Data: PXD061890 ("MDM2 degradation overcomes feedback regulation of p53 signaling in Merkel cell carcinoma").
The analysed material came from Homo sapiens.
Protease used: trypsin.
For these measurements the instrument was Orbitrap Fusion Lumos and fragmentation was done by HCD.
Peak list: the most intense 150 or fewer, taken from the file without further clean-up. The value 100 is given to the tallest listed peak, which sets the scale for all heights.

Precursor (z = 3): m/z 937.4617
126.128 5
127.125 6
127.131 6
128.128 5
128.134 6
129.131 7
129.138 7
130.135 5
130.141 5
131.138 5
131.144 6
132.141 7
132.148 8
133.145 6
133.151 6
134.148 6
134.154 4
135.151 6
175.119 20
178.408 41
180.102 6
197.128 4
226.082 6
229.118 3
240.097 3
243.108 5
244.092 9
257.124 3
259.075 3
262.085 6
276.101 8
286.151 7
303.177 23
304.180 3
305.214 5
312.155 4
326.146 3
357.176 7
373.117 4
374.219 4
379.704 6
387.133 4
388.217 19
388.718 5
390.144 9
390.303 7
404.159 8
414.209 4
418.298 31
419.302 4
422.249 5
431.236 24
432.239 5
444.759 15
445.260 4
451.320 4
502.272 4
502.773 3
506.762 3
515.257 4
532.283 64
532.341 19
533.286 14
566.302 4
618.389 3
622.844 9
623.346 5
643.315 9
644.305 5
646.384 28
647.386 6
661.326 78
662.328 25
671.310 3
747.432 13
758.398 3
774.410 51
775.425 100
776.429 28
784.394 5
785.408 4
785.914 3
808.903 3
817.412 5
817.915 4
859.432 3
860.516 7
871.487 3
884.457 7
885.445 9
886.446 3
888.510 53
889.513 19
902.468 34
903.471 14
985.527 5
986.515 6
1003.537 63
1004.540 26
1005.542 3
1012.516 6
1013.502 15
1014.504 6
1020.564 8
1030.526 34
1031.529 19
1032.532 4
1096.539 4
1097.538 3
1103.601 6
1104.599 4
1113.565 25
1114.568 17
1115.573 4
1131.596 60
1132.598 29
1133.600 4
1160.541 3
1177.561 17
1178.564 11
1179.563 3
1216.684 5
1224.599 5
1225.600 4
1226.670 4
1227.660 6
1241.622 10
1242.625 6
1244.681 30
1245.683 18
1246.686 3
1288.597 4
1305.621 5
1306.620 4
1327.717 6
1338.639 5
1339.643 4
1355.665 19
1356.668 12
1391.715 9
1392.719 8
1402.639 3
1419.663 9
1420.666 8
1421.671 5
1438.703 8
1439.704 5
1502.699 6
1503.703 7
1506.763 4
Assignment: [TMTpro]-INNEIDQLM[Oxidation]NQM[Oxidation]QQIETQQR
Probability: 0.99
Next best: n/a
Formula: C108[13C]7H193N33[15N]2O42S2; Theoretical neutral mass: 2809.3659 Da; Cleavages seen: 19 of 19; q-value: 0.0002; Species: Homo sapiens
Peak labels: 175.119 y1, 303.177 y2, 431.236 y3, 532.283 y4, 661.326 y5, 774.410 y6, 902.468 y7, 1030.526 y8, 1177.561 y9, 1305.621 y10, 1419.663 y11, 418.298 b1, 532.341 b2, 646.384 b3, 775.425 b4, 888.510 b5, 1003.537 b6, 1131.596 b7, 1244.681 b8, 1391.715 b9, 286.151 y2-17, 414.209 y3-17, 515.257 y4-17, 643.315 y5-18, 644.305 y5-17, 884.457 y7-18, 885.445 y7-17, 1012.516 y8-18, 1013.502 y8-17, 506.762 y8-18^2, 1113.565 y9-64, 1160.541 y9-17, 1241.622 y10-64, 1288.597 y10-17, 1355.665 y11-64, 1402.639 y11-17, 1502.699 y12-64, 758.398 b4-17, 871.487 b5-17, 985.527 b6-18, 986.515 b6-17, 1226.670 b8-18, 1227.660 b8-17, 1327.717 b9-64, 390.303 a1, 618.389 a3, 747.432 a4, 860.516 a5, 1103.601 a7, 1216.684 a8, 226.082 internal NE-18, 229.118 internal ID, 243.108 internal NQ, 244.092 internal NE, 257.124 internal QQ, 262.085 internal M[Oxidation]N, 276.101 internal QM[Oxidation], 357.176 internal NEI, 390.144 internal M[Oxidation]NQ, 404.159 internal QM[Oxidation]Q, 305.214 cleaved tag, 126.128 tag reporter, 127.125 tag reporter, 127.131 tag reporter, 128.128 tag reporter, 128.134 tag reporter, 129.131 tag reporter, 129.138 tag reporter, 130.135 tag reporter, 130.141 tag reporter, 131.138 tag reporter, 131.144 tag reporter, 132.141 tag reporter, 132.148 tag reporter, 133.145 tag reporter, 133.151 tag reporter, 134.148 tag reporter, 134.154 tag reporter, 135.151 tag reporter, 304.180 y2 13C, 419.302 b1 13C, 432.239 y3 13C, 533.286 y4 13C, 647.386 b3 13C, 662.328 y5 13C, 776.429 b4 13C, 886.446 y7-17 13C, 889.513 b5 13C, 903.471 y7 13C, 1004.540 b6 13C, 1005.542 b6 13C2, 1014.504 y8-17 13C, 1031.529 y8 13C, 1032.532 y8 13C2, 1104.599 a7 13C, 1114.568 y9-64 13C, 1115.573 y9-64 13C2, 1132.598 b7 13C, 1133.600 b7 13C2, 1178.564 y9 13C, 1179.563 y9 13C2, 1242.625 y10-64 13C, 1245.683 b8 13C, 1246.686 b8 13C2, 1306.620 y10 13C, 1356.668 y11-64 13C, 1392.719 b9 13C, 1420.666 y11 13C, 1421.671 y11 13C2, 1503.703 y12-64 13C